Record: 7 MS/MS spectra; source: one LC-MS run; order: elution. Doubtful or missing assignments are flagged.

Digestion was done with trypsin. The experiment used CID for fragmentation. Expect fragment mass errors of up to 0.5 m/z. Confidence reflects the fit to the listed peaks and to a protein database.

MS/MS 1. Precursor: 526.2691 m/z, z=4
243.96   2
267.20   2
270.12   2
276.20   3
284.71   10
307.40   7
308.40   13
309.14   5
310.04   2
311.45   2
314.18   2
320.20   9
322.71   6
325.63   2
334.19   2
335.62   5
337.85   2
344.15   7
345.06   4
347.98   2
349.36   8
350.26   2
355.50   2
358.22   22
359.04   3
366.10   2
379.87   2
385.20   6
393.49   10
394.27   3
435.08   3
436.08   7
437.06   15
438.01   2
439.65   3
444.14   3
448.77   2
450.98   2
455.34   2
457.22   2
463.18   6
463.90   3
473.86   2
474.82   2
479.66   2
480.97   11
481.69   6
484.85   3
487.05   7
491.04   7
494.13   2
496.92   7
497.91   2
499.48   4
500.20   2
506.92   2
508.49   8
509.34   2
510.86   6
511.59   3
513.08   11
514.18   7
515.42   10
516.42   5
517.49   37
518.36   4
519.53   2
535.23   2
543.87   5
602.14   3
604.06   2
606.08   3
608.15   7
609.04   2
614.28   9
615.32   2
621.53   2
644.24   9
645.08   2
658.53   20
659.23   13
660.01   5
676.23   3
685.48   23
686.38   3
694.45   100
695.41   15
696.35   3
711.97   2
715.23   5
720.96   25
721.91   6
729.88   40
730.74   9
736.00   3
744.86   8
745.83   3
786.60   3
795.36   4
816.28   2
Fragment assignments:
y4+ 517.49
y5+ +P 614.28
y11++ 659.23
y13++ +AA 729.88
b3+ +IRD 385.20
b4+ +Q 513.08
b5+ +M 644.24
y13-H2O++ 720.96
b6++ or y6++ 358.22
b12-H2O++ or y12-H2O++ 685.48
y12++ or b12++ 694.45
y4+ M+1 518.36
y5+ M+1 615.32
b5+ M+1 645.08
Peptide: IRDQMAATEQDKTPLQQ[Deamidated]K
Certainty: more likely than not
Lower-ranked matches: IRDQMAATEQDKTPLQ[Deamidated]QK [less likely]; IRDQMAATEQ[Deamidated]DKTPLQQK [less likely]
Positional isomers that this scan does not fully resolve.
Neutral mass: 2101.047 Da

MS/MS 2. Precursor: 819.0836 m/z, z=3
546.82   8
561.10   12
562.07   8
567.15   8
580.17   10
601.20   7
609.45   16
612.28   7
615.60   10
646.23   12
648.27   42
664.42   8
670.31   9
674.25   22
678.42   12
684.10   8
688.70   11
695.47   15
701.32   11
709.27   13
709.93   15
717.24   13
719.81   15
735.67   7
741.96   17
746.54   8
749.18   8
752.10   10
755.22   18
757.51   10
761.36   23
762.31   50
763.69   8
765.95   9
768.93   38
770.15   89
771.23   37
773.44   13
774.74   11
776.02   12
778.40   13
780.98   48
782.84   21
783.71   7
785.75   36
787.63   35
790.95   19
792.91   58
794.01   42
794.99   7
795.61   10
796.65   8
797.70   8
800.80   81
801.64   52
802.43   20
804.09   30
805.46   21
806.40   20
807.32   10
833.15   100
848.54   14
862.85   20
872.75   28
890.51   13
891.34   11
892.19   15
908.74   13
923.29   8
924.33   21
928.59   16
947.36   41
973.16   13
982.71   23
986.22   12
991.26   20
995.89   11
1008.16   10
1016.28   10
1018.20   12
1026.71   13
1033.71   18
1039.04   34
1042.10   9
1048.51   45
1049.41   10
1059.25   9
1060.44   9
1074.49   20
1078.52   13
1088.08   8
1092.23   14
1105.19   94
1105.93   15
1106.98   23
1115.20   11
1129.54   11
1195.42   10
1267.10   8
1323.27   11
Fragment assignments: nothing assigned
Peptide: no confident match
Neutral mass: 2454.229 Da

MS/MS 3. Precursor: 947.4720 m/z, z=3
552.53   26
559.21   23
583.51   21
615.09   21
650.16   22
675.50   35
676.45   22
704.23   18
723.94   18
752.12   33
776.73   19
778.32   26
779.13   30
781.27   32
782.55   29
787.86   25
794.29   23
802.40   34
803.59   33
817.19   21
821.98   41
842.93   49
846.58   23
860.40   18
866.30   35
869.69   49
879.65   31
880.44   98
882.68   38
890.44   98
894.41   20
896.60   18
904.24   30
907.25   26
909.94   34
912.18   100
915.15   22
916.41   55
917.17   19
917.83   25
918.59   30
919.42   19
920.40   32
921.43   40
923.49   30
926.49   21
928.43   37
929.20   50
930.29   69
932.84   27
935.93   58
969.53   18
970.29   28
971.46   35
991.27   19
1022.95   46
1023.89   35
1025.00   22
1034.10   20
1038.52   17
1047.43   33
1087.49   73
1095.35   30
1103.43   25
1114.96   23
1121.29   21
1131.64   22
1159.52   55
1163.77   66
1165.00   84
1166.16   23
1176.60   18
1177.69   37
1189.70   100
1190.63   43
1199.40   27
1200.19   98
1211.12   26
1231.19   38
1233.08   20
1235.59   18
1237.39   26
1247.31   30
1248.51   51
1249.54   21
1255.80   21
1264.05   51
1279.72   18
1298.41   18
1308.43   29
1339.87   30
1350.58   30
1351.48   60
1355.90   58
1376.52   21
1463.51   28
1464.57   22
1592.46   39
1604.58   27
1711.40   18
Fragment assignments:
y10+ 1177.69
y11+ +A 1248.51
y15++ 860.40
y20+++ 776.73
y22++ +EA 1264.05
b6+ 650.16
b7+ +Q 778.32
b11+ 1235.59
b12+ +D 1350.58
b13+ +L 1463.51
b16++ +QAE 896.60
b21++ 1189.70
y5-H2O+ 559.21
y11+ M+1 1249.54
b13+ M+1 1464.57
Peptide: ALQEAHQQTLDDLQAEEDKVN[Deamidated]TLTK via the M+1 peak
Certainty: highly likely
Formula: C119H195N33O47; Monoisotopic mass: 2838.3883 Da; Neutral mass: 2839.394 Da (M+1 peak)

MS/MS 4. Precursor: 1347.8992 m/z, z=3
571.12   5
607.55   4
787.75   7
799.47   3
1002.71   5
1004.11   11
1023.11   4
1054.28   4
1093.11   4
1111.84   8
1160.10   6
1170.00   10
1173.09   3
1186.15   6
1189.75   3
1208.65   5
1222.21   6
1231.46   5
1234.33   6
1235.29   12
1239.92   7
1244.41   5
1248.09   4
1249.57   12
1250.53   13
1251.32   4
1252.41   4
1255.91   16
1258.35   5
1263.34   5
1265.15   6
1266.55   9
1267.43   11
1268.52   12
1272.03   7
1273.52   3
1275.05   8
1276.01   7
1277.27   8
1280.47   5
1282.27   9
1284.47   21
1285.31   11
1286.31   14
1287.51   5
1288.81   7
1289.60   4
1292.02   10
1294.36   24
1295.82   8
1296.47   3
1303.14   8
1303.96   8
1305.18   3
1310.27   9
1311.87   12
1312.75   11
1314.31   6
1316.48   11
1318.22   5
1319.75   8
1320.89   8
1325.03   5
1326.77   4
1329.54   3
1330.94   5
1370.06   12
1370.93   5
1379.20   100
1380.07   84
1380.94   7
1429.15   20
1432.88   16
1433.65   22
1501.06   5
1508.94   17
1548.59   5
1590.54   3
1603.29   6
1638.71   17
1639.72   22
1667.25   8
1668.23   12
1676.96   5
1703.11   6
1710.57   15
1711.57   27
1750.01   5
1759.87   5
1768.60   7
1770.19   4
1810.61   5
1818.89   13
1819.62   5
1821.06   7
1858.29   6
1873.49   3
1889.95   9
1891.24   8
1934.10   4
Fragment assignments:
y5+ 571.12
y23++ 1379.20
y24++ +V 1429.15
y25++ +C[Carbamidomethyl] 1508.94
y29++ 1711.57
y32+++ +QTD 1255.91
b11+ 1284.47
b11-H2O+ 1266.55
b11-NH3+ 1267.43
b11+ M+1 1285.31
Peptide: YIQTDSGPYC[Carbamidomethyl]VPC[Carbamidomethyl]YDNTFANTC[Carbamidomethyl]AEC[Carbamidomethyl]QQ[Deamidated]LIGHDSR
Certainty: less likely
Lower-ranked matches: YIQTDSGPYC[Carbamidomethyl]VPC[Carbamidomethyl]YDNTFANTC[Carbamidomethyl]AEC[Carbamidomethyl]Q[Deamidated]QLIGHDSR [less likely]; YIQTDSGPYC[Carbamidomethyl]VPC[Carbamidomethyl]YDN[Deamidated]TFANTC[Carbamidomethyl]AEC[Carbamidomethyl]QQLIGHDSR [less likely]; YIQTDSGPYC[Carbamidomethyl]VPC[Carbamidomethyl]YDNTFANTC[Carbamidomethyl]AEC[Carbamidomethyl]QQLIGHDSR via the M+1 peak [less likely]
Neutral mass: 4040.676 Da

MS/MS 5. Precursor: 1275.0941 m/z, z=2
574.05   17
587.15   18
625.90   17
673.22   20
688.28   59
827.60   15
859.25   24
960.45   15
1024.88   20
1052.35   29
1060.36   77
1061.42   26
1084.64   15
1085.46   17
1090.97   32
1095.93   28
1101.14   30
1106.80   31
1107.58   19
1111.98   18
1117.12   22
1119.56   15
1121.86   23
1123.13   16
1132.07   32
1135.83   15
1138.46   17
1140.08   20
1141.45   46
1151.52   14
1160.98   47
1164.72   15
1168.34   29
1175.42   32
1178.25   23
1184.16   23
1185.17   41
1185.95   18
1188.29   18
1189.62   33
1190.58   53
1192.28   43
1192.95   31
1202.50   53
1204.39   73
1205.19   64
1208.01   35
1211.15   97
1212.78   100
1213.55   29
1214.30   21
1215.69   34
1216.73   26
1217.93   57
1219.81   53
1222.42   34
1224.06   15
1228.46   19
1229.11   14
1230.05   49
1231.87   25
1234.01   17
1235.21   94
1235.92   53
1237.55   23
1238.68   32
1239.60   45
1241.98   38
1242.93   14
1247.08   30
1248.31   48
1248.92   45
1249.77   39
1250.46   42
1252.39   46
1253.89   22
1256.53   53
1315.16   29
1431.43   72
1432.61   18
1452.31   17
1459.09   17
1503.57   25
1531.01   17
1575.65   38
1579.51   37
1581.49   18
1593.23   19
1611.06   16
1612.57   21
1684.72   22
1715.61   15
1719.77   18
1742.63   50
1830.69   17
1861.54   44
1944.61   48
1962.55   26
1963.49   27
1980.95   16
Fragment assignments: nothing assigned
Peptide: not identified
Neutral mass: 2548.174 Da

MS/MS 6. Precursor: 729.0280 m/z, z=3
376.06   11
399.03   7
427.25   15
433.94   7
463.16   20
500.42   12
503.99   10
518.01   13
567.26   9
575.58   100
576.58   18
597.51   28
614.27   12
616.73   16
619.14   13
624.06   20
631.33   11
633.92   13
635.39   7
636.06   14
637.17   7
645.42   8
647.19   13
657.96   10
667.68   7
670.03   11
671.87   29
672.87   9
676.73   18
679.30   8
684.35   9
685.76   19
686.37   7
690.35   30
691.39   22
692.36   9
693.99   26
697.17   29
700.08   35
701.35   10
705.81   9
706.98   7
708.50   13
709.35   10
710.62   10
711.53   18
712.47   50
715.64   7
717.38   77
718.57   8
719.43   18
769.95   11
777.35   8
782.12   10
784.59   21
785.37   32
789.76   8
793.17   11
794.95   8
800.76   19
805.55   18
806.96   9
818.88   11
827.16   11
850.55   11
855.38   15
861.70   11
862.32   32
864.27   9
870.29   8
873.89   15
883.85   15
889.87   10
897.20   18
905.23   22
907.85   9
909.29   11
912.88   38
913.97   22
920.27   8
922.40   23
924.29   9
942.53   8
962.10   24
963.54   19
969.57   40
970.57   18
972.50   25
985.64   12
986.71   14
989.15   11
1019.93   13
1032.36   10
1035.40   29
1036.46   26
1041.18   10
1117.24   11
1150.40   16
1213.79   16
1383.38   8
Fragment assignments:
y3+ +NN[Deamidated]K 376.06
y4+ +S 463.16
y10+ 1150.40
y10++ 575.58
y15++ 907.85
y16++ +E 972.50
b7+ 922.40
b13++ 805.55
b14++ +I 862.32
y6+ or b5+ 647.19
y12++ or b11++ 705.81
y13++ or b12++ 769.95
b17++ or y17-H2O++ 1019.93
b8+ or y9-H2O+ 1035.40
Peptide: KIEFEQFLPM[Oxidation]MQAISNN[Deamidated]K
Certainty: about even
Lower-ranked matches: KIEFEQFLPMM[Oxidation]QAISNN[Deamidated]K [less likely]; KIEFEQFLPMM[Oxidation]QAISN[Deamidated]NK [less likely]
Positional isomers that this scan does not fully resolve.
Neutral mass: 2184.062 Da

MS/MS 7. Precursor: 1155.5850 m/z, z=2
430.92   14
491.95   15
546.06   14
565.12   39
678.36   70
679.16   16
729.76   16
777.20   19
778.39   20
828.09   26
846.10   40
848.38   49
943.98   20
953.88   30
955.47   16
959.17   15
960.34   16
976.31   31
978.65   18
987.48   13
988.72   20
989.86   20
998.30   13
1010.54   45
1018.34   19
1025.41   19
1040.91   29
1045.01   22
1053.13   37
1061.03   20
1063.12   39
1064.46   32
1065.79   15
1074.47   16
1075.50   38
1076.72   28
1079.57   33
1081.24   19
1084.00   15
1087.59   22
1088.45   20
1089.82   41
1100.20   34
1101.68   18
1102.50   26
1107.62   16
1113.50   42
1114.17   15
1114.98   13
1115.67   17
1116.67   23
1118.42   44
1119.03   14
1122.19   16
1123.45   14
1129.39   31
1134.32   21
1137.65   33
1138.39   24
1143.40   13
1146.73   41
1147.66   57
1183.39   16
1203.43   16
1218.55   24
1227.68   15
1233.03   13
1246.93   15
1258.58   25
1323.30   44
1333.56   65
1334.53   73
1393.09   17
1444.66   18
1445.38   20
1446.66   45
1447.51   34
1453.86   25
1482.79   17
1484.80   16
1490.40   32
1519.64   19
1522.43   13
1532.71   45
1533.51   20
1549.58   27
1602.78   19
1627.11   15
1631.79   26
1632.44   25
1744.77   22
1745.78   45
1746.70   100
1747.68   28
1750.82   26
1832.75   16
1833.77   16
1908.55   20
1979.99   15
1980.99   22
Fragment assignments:
y5+ 565.12
y6+ +I 678.36
y7+ +V 777.20
y8+ +A 848.38
y10+ +QV 1075.50
y12+ +EE 1333.56
y13+ +I 1446.66
y16+ +PMA 1745.78
y17+ +S 1832.75
b9+ 976.31
b14+ 1532.71
b16+ +VI 1744.77
b5-H2O+ 546.06
b15+ or y15-NH3+ 1631.79
y6+ M+1 679.16
y13+ M+1 1447.51
b14+ M+1 1533.51
y17+ M+1 1833.77
Peptide: QGQYSPMAIEEQVAVIYAGVR via the M+1 peak
Certainty: highly likely
Formula: C102H161N27O32S; Monoisotopic mass: 2308.1522 Da; Neutral mass: 2309.155 Da (M+1 peak)